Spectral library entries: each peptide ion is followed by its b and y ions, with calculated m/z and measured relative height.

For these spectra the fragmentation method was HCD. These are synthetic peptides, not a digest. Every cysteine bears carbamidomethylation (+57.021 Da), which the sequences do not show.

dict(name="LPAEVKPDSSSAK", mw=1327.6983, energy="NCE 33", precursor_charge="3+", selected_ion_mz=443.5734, x=[147.113, 211.144, 218.150, 346.167, 392.214, 410.214, 411.224, 459.748, 479.246, 524.269, 559.788, 608.314, 691.326, 819.421], i=[1.000, 0.056, 0.053, 0.062, 0.053, 0.082, 0.552, 0.050, 0.110, 0.146, 0.348, 0.246, 0.469, 0.063], ion=["y1", "b2", "y2", "y7^2", "y4", "y8^2", "b4", "y9^2", "y5", "y10^2", "y11^2", "y12^2", "y7", "y8"])

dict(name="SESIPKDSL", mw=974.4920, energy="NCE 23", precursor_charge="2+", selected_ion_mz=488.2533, x=[132.102, 217.082, 219.134, 280.158, 304.114, 334.161, 336.700, 380.216, 417.198, 422.706, 444.737, 462.256, 559.309, 672.393, 757.373, 759.425, 844.405, 888.467], i=[0.028, 0.424, 0.014, 0.016, 0.184, 0.002, 0.002, 0.003, 0.051, 0.007, 0.007, 0.017, 1.000, 0.081, 0.013, 0.542, 0.044, 0.003], ion=["y1", "b2", "y2", "y5^2", "b3", "y3", "y6^2", "y7^2", "b4", "b8^2", "y8^2", "y4", "y5", "y6", "b7", "y7", "b8", "y8"])

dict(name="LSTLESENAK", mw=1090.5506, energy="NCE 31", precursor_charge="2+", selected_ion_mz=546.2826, x=[147.113, 201.123, 218.150, 302.171, 332.193, 395.701, 446.225, 461.235, 489.741, 548.267, 677.310, 790.394, 891.442, 978.474], i=[0.146, 0.279, 0.029, 0.066, 0.091, 0.094, 0.090, 0.071, 0.018, 0.457, 1.000, 0.505, 0.591, 0.403], ion=["y1", "b2", "y2", "b3", "y3", "y7^2", "y8^2", "y4", "y9^2", "y5", "y6", "y7", "y8", "y9"])

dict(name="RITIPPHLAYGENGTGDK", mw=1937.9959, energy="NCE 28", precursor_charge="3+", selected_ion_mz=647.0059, x=[147.113, 291.192, 319.161, 339.719, 408.248, 464.790, 477.230, 484.324, 500.309, 581.840, 591.273, 720.316, 728.347, 777.337, 810.928, 815.489, 896.952, 940.401, 1011.438, 1124.522], i=[0.153, 0.428, 0.020, 0.036, 1.000, 0.408, 0.030, 0.425, 0.371, 0.083, 0.036, 0.030, 0.108, 0.222, 0.024, 0.075, 0.042, 0.318, 0.480, 0.249], ion=["y1", "b5^2", "y3", "b6^2", "b7^2", "b8^2", "y5", "b4", "b9^2", "b10^2", "y6", "y7", "y14^2", "y8", "b15^2", "b7", "b17^2", "y9", "y10", "y11"])

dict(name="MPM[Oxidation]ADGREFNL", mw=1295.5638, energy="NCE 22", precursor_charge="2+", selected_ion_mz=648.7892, x=[132.102, 229.101, 246.145, 376.136, 393.213, 447.173, 522.256, 526.220, 534.743, 562.200, 583.269, 678.357, 735.378, 775.323, 850.405, 904.365, 921.442, 1051.434, 1068.478, 1165.531], i=[0.009, 0.033, 0.052, 0.029, 0.012, 0.042, 0.006, 0.043, 0.143, 0.057, 1.000, 0.008, 0.079, 0.009, 0.075, 0.017, 0.113, 0.057, 0.107, 0.060], ion=["y1", "b2", "y2", "b3", "y3", "b4", "y4", "b9^2", "y9^2", "b5", "y10^2", "y5", "y6", "b7", "y7", "b8", "y8", "b9", "y9", "y10"])

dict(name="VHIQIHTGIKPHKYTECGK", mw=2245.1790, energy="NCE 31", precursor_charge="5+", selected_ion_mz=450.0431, x=[147.113, 204.134, 237.135, 350.219, 364.165, 373.847, 478.277, 493.208, 506.929, 511.740, 552.616, 560.266, 590.310, 594.255, 632.996, 709.366, 757.319, 759.890, 828.420, 885.413], i=[0.514, 0.233, 1.000, 0.261, 0.542, 0.312, 0.188, 0.125, 0.184, 0.304, 0.829, 0.484, 0.293, 0.262, 0.218, 0.146, 0.464, 0.274, 0.562, 0.223], ion=["y1", "y2", "b2", "b3", "y3", "y9^3", "b4", "y4", "y13^3", "y8^2", "y14^3", "y9^2", "y15^3", "y5", "y16^3", "y12^2", "y6", "y13^2", "y14^2", "y7"])

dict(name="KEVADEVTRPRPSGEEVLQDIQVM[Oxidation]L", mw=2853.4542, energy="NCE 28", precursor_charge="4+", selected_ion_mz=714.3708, x=[132.102, 258.145, 279.137, 357.213, 378.206, 506.264, 543.277, 594.299, 627.322, 665.016, 672.320, 707.703, 746.045, 783.740, 826.424, 826.426, 859.449, 890.945, 908.460, 909.460, 940.479, 997.021, 1061.050, 1118.564, 1175.106, 1239.135], i=[0.027, 0.012, 0.498, 0.013, 0.133, 0.032, 0.019, 0.026, 0.135, 0.146, 0.021, 0.138, 1.000, 0.142, 0.277, 0.277, 0.055, 0.036, 0.013, 0.013, 0.113, 0.131, 0.048, 0.224, 0.086, 0.040], ion=["y1", "b2", "y2", "b3", "y3", "y4", "b5", "b16^3", "b17^3", "b18^3", "b6", "b19^3", "b20^3", "b21^3", "b15^2", "b22^3", "b23^3", "b16^2", "b24^3", "y24^3", "b17^2", "b18^2", "b19^2", "b20^2", "b21^2", "b22^2"])

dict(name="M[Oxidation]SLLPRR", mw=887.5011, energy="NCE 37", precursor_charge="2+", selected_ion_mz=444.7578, x=[175.119, 235.075, 271.182, 327.724, 331.220, 348.159, 371.240, 428.273, 541.357, 654.441, 714.397, 741.473], i=[1.000, 0.282, 0.162, 0.267, 0.031, 0.197, 0.495, 0.764, 0.221, 0.161, 0.028, 0.100], ion=["y1", "b2", "y4^2", "y5^2", "y2", "b3", "y6^2", "y3", "y4", "y5", "b6", "y6"])

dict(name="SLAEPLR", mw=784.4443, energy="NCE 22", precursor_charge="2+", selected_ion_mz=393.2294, x=[175.119, 201.123, 272.160, 293.171, 349.713, 385.256, 401.203, 514.298, 585.336, 698.420], i=[0.020, 0.278, 0.058, 0.011, 0.024, 0.220, 0.018, 0.146, 1.000, 0.007], ion=["y1", "b2", "b3", "y5^2", "y6^2", "y3", "b4", "y4", "y5", "y6"])

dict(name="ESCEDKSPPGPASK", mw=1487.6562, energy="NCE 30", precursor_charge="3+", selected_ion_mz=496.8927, x=[147.113, 201.621, 217.082, 234.145, 278.658, 327.184, 402.235, 459.256, 492.261, 556.309, 556.783, 636.798, 653.362, 680.314, 836.309], i=[0.124, 0.052, 0.076, 0.078, 0.049, 0.609, 0.176, 0.231, 0.062, 1.000, 0.072, 0.158, 0.339, 0.122, 0.068], ion=["y1", "y4^2", "b2", "y2", "y6^2", "y7^2", "y4", "y5", "y10^2", "y6", "y11^2", "y12^2", "y7", "y13^2", "b7"])

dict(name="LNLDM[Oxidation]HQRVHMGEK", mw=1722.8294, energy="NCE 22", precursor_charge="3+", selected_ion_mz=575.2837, x=[147.113, 228.134, 341.218, 434.703, 492.756, 634.803, 692.316, 748.858, 789.369, 805.880], i=[0.109, 0.449, 0.065, 0.123, 0.098, 0.184, 0.519, 1.000, 0.051, 0.446], ion=["y1", "b2", "b3", "b7^2", "y8^2", "y10^2", "y11^2", "y12^2", "b13^2", "y13^2"])